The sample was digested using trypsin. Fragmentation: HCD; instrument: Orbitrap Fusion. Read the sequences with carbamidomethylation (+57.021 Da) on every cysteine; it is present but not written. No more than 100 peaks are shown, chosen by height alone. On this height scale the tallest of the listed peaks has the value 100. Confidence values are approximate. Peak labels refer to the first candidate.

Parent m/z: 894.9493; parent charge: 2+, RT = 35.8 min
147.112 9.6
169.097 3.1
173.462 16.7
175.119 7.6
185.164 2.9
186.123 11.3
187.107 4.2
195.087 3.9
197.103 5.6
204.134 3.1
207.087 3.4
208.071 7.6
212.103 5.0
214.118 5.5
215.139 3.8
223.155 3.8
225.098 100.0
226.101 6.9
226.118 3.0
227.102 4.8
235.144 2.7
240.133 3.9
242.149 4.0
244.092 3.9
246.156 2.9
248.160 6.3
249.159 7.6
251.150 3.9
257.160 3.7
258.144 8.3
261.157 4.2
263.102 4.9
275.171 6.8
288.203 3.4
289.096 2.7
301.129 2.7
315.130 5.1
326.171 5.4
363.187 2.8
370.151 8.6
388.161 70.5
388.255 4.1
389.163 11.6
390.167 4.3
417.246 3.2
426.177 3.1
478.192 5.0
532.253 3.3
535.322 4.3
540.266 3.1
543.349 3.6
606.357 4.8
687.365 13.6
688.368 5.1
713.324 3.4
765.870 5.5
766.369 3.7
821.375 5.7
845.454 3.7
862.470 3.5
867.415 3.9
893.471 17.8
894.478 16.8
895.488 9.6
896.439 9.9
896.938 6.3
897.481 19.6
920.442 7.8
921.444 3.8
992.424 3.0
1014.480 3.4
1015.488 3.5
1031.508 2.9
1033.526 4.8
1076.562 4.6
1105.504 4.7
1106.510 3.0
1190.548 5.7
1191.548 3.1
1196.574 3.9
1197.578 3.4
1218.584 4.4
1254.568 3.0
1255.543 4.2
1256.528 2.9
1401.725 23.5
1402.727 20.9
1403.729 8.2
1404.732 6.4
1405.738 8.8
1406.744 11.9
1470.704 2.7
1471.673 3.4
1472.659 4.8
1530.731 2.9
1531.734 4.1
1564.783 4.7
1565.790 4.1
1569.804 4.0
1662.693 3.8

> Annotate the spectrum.
225.10: b2
388.16: b3
1401.73: y12
1402.73: y12 M+1
389.16: b3 M+1
147.11: y1
370.15: b3-H2O
258.14: y2-NH3
1403.73: y12 M+2
226.10: b2 M+1
275.17: y2
1404.73: y12 M+3
197.10: a2
326.17: internal-PEV
606.36: y5
227.10: internal-PE
1564.78: y13
1076.56: y9
535.32: y4
390.17: internal-YPE
261.16: internal-FI
388.26: y3
1565.79: y13 M+1
242.15: internal-IQ
244.09: internal-DQ
845.45: y7-NH3
257.16: y2-H2O
862.47: y7
713.32: b6
207.09: b2-H2O
540.27: internal-PEVVD
1254.57: b11
301.13: internal-HY

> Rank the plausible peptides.
SHYPEVVDQQAFIQK [99%]